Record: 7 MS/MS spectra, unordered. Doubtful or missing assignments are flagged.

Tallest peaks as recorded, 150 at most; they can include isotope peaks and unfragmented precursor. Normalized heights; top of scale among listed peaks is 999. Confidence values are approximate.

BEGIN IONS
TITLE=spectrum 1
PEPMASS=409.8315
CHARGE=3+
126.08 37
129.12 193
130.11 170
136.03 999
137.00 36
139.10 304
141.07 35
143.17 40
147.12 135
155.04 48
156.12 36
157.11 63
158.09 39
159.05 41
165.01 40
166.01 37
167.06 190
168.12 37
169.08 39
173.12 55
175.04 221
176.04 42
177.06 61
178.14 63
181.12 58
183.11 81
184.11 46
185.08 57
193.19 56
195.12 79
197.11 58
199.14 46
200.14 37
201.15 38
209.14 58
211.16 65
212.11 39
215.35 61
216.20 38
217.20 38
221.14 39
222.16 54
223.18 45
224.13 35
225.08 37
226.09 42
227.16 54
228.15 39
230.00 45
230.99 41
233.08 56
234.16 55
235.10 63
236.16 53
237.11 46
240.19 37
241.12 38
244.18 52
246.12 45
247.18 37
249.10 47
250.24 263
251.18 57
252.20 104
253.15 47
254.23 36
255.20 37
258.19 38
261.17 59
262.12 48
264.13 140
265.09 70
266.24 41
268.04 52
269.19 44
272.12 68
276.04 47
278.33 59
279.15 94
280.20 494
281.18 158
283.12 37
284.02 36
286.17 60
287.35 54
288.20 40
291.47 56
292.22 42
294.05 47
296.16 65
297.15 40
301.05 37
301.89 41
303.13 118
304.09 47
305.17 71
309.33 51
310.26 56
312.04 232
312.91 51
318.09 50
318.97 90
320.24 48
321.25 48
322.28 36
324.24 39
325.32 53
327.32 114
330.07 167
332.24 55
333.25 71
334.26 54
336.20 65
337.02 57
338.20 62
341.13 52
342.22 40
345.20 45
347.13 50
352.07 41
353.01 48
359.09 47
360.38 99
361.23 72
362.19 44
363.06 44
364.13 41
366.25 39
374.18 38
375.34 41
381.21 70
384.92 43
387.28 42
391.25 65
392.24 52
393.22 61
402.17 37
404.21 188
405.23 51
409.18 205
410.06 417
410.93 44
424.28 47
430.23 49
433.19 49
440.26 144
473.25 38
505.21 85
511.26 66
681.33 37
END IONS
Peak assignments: -
Proposed peptide: unassigned

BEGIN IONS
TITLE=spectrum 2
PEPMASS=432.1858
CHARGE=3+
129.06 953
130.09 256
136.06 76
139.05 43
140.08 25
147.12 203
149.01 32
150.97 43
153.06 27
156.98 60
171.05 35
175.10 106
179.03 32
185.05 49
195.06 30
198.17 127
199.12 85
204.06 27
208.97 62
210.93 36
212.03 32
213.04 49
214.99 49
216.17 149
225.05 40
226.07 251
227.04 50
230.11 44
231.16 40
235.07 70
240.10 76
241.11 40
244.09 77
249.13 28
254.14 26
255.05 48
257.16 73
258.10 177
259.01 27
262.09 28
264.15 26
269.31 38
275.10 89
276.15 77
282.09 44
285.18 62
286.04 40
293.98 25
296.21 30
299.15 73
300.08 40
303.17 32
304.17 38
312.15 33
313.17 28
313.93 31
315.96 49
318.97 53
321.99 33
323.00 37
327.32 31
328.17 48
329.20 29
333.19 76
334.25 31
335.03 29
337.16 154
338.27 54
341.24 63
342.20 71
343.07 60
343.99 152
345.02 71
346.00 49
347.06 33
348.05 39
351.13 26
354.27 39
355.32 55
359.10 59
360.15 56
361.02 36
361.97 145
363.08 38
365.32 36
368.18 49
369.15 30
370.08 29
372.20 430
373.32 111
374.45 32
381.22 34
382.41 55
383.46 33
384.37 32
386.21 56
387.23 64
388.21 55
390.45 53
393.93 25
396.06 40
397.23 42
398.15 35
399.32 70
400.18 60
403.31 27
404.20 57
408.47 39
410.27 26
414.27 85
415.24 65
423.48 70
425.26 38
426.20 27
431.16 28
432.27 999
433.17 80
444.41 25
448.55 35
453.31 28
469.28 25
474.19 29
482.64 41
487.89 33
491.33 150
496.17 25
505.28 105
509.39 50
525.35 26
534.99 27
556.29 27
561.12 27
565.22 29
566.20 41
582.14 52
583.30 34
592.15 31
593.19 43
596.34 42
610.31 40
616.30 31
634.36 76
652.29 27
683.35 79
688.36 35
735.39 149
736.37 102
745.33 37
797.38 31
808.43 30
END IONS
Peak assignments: 129.06 -> y1-H2O, 147.12 -> y1, 198.17 -> b2-H2O, 216.17 -> b2, 258.10 -> y2-NH3 or b5-H3PO4++, 275.10 -> y2, 285.18 -> b3-H3PO4, 372.20 -> y3, 373.32 -> y3 13C, 491.33 -> y9-H3PO4++ or y4-H2O, 596.34 -> y5, 683.35 -> y6, 797.38 -> y7
Proposed peptide: SKS[Phospho]DNSSHPQK (prob. 0.85); else SKSDNS[Phospho]SHPQK (prob. 0.10)
Elemental formula: C48H80N17O23P | Mass error: +0.4 ppm | Bonds covered: 7 of 10

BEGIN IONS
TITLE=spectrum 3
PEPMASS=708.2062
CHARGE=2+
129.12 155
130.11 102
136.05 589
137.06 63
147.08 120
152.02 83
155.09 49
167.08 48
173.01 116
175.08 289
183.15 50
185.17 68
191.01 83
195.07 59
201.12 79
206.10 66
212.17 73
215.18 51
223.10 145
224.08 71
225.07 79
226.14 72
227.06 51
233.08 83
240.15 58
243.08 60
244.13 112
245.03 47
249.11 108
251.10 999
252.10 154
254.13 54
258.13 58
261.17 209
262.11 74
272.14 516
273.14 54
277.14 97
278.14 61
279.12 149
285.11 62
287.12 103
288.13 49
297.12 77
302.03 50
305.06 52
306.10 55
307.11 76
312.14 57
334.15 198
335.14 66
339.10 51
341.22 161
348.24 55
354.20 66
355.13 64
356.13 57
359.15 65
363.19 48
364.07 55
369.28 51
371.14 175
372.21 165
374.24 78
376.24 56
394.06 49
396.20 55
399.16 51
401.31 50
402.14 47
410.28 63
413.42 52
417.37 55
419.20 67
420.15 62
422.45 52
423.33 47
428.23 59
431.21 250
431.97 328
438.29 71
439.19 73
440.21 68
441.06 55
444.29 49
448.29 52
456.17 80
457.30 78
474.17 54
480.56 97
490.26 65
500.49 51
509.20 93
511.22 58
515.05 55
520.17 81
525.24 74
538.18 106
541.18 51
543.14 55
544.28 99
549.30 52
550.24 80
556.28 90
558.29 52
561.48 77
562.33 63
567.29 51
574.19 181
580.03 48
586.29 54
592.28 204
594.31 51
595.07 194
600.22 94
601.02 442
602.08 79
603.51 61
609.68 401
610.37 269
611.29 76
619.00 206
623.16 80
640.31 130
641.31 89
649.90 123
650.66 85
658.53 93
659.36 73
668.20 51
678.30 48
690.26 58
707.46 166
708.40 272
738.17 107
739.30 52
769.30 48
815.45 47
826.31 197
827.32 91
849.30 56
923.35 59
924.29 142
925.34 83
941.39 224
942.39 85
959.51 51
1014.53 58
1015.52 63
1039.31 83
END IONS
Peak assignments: 136.05 -> immonium Y, 175.08 -> y1, 251.10 -> a2, 261.17 -> b2-H2O, 272.14 -> y2, 279.12 -> b2, 341.22 -> y3-H3PO4, 394.06 -> b3, 439.19 -> y3, 456.17 -> y4-H3PO4, 623.16 -> y5-H3PO4, 738.17 -> y6-H3PO4, 739.30 -> y6-H3PO4 13C, 924.29 -> y8-H3PO4, 925.34 -> y8-H3PO4 13C, 1039.31 -> y9-H3PO4
Proposed peptide: DYDGEDS[Phospho]DS[Phospho]PR (prob. 0.99)
Elemental formula: C49H72N14O31P2 | Mass error: +1.1 ppm | Bonds covered: 5 of 10

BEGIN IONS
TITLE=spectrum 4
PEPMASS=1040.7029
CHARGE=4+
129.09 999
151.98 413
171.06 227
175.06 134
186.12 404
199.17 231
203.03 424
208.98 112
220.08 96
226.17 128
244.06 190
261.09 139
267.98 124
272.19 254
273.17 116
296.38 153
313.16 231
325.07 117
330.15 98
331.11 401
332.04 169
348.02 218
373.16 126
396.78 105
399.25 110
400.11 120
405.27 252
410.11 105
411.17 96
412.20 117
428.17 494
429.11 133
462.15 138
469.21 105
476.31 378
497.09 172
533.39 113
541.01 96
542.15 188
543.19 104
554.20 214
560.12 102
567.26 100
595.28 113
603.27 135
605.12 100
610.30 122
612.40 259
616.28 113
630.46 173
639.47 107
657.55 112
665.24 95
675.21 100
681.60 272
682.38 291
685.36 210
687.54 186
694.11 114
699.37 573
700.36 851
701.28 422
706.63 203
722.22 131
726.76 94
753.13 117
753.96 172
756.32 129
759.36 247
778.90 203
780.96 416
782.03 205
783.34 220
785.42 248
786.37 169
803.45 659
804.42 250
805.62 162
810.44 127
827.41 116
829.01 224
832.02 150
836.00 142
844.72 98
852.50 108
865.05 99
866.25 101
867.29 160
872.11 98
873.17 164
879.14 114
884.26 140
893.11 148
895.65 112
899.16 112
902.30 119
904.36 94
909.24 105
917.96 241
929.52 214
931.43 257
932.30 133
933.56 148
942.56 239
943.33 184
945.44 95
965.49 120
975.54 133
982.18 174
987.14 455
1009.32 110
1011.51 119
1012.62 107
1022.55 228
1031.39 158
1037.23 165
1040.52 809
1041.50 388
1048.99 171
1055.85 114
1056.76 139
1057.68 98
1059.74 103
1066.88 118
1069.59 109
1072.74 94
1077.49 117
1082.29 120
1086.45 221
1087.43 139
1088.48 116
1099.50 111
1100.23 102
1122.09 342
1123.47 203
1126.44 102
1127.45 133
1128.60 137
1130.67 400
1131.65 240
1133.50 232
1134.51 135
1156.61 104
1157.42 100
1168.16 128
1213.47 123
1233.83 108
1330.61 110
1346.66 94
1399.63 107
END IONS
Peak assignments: 129.09 -> y1-H2O, 203.03 -> b2, 261.09 -> y2, 331.11 -> b3, 405.27 -> y4, 476.31 -> y5, 700.36 -> b21+++, 780.96 -> y16++, 803.45 -> y8, 804.42 -> y8 13C, 931.43 -> y9, 932.30 -> y9 13C, 1130.67 -> y24++, 1133.50 -> y11, 1134.51 -> y11 13C, 1399.63 -> b29++
Proposed peptide: SDQSSTEDSGKPTGGNS[Phospho]GKPTGGDSGKPTGGDSDKPTEAGSNK (prob. 0.20); else SDQSSTEDS[Phospho]GKPTGGNSGKPTGGDSGKPTGGDSDKPTEAGSNK (prob. 0.15); else SDQSST[Phospho]EDSGKPTGGNSGKPTGGDSGKPTGGDSDKPTEAGSNK (prob. 0.15); else SDQSSTEDSGKPT[Phospho]GGNSGKPTGGDSGKPTGGDSDKPTEAGSNK (prob. 0.15); else none of these (prob. 0.35)

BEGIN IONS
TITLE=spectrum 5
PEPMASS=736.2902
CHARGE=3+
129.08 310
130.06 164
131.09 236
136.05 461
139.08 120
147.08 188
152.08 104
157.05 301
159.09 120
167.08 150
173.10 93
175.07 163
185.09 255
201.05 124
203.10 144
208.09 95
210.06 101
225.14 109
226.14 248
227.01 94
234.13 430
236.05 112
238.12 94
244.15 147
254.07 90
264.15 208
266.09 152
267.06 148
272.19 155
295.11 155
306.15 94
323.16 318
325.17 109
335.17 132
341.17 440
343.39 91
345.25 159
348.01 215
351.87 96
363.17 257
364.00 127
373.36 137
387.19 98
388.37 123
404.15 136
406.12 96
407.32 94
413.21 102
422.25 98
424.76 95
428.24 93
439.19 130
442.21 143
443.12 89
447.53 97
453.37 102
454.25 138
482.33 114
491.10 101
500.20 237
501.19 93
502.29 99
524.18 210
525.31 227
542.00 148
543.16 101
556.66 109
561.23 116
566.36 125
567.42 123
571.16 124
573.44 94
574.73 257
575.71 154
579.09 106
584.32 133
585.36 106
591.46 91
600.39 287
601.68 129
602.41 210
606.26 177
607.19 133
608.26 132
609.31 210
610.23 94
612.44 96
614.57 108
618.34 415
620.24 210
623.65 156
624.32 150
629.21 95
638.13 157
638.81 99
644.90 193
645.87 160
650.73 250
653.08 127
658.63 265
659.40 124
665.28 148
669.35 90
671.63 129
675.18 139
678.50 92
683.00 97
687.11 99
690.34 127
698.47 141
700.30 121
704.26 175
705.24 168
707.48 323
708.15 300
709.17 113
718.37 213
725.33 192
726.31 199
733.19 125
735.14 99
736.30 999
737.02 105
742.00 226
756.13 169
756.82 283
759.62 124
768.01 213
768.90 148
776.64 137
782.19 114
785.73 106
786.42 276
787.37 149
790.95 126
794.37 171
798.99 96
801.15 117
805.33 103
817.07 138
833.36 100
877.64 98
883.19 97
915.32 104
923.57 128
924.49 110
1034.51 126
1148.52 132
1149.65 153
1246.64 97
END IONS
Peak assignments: -
Proposed peptide: no peptide assigned

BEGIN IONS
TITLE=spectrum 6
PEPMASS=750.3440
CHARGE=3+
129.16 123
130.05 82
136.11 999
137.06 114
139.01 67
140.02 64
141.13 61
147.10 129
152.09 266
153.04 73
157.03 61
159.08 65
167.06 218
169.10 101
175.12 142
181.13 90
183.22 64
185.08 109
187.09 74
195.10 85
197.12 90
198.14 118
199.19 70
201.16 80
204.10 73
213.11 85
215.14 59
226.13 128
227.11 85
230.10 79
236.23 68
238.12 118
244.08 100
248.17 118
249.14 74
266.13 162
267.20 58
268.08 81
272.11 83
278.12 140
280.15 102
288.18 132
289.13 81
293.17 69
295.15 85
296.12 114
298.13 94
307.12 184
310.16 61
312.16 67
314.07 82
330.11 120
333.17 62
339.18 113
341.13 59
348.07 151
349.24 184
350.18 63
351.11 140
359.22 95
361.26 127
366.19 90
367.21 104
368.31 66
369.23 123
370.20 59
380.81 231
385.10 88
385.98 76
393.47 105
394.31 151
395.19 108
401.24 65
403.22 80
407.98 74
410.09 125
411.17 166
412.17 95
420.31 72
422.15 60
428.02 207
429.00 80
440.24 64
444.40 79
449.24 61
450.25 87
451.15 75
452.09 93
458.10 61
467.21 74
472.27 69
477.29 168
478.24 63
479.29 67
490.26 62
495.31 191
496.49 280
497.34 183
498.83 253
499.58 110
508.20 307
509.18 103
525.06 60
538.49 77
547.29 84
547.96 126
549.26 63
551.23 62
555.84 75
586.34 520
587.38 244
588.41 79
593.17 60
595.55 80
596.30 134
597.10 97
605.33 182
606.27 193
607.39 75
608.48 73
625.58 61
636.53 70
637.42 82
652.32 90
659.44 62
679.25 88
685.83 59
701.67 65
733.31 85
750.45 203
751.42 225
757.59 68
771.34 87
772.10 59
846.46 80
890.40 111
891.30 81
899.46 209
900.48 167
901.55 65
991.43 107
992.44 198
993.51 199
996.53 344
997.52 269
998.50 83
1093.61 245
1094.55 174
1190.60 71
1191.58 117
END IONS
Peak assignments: 129.16 -> b2 or y1-H2O, 147.10 -> y1, 230.10 -> y2-H2O, 248.17 -> y2, 295.15 -> b4-H2O, 361.26 -> y3, 472.27 -> y4-NH3, 547.29 -> y10++, 586.34 -> y5, 587.38 -> y5 13C, 679.25 -> b8-H3PO4, 899.46 -> y8, 996.53 -> y9, 997.52 -> y9 13C, 1093.61 -> y10, 1094.55 -> y10 13C, 1190.60 -> y11
Proposed peptide: GASPVTPS[Phospho]TT[Phospho]PPPPTDPQLTK (prob. 0.25); else GAS[Phospho]PVTPSTT[Phospho]PPPPTDPQLTK (prob. 0.25); else GASPVTPST[Phospho]T[Phospho]PPPPTDPQLTK (prob. 0.15); else GASPVT[Phospho]PSTT[Phospho]PPPPTDPQLTK (prob. 0.15); else none of these (prob. 0.20)

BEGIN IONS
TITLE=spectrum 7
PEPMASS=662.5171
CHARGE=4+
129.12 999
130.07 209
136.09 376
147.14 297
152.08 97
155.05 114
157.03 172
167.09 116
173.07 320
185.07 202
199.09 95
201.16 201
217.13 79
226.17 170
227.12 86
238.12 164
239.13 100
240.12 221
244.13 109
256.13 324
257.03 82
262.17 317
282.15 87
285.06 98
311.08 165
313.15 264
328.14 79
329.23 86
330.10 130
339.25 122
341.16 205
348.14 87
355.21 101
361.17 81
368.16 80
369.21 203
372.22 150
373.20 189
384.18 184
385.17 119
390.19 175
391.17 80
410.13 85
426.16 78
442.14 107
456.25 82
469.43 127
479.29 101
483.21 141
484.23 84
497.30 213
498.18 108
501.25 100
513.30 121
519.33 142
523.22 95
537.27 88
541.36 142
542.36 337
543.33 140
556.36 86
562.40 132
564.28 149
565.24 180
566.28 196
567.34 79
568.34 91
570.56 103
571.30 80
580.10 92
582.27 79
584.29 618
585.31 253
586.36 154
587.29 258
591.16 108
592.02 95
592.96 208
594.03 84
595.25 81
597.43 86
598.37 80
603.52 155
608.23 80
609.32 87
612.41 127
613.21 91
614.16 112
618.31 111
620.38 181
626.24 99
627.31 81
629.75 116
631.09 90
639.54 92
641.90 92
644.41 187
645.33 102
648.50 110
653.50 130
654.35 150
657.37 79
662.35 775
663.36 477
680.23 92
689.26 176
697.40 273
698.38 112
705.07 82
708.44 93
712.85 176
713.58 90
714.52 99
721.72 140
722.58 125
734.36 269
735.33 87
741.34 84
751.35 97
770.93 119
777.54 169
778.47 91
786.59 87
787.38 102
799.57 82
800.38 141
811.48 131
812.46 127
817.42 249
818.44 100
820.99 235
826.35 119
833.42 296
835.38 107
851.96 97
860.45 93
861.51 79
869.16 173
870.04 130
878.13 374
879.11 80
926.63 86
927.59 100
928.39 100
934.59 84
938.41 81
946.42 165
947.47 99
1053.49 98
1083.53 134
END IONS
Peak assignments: 129.12 -> y1-H2O, 147.14 -> y1, 173.07 -> a2, 201.16 -> b2, 262.17 -> y2, 329.23 -> b3, 390.19 -> y3, 426.16 -> b4, 513.30 -> b5, 519.33 -> y4, 542.36 -> y9-H3PO4++, 584.29 -> b6, 585.31 -> b6 13C, 620.38 -> y5, 657.37 -> y11-H3PO4++, 697.40 -> b7, 698.38 -> b7 13C, 770.93 -> y12++, 787.38 -> y6, 811.48 -> b8, 817.42 -> y7-H3PO4, 818.44 -> y7-H3PO4 13C, 835.38 -> y13++, 946.42 -> y8-H3PO4, 947.47 -> y8-H3PO4 13C, 1083.53 -> y9-H3PO4
Proposed peptide: AEKPSALNS[Phospho]EEETHEQS[Phospho]TEQDK (prob. 0.90)
Elemental formula: C100H161N29O51P2 | Mass error: +0.8 ppm | Bonds covered: 15 of 21

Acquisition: Biological source: Mus musculus. The instrument was Orbitrap Fusion Lumos. Fragment m/z values are accurate only to about 0.5.